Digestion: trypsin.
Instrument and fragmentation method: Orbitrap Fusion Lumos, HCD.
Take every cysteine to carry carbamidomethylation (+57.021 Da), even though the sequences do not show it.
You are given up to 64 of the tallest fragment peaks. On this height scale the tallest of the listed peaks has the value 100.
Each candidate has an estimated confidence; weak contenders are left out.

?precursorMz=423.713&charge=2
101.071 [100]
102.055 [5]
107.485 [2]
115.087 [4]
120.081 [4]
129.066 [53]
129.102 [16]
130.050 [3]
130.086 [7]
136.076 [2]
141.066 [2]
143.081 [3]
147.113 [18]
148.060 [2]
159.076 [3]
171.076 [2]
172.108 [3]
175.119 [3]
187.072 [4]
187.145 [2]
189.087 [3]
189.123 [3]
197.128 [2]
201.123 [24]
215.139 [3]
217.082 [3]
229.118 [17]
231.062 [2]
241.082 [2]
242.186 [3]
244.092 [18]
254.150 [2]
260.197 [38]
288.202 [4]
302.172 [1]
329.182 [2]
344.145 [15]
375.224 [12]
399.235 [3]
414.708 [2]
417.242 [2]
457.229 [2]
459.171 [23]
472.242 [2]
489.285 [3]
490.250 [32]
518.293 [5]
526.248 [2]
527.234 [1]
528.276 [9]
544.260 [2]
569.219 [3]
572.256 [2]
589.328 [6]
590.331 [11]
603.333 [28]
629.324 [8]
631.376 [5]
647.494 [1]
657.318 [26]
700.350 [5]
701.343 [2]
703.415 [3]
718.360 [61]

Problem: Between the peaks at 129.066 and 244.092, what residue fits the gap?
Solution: Subtraction gives 115.026, which matches the residue mass of aspartate (D) (115.027).

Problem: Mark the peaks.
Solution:
101.071 → a2
718.360 → y6
129.066 → b2
260.197 → y2
490.250 → y4
603.333 → y5
201.123 → int(DI-CO)
459.171 → int(DIDD)
147.113 → y1
244.092 → b3
229.118 → int(DI)
129.102 → y1-H2O
344.145 → int(DID)
375.224 → y3
130.086 → y1-NH3
700.350 → y6-H2O
187.072 → int(AD)
242.186 → y2-H2O
159.076 → int(AD-CO)
569.219 → b6-H2O
414.708 → parent-H2O²⁺
231.062 → int(DD)
472.242 → y4-H2O
457.229 → int(IDDL)
302.172 → y5²⁺

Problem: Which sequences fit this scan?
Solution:
- GADIDDLK (confidence 0.99)

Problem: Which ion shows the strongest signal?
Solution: At m/z 101.071: a2, corresponding to the first 2 residues (GA), charge 1+, minus CO.

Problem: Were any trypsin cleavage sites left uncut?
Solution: No.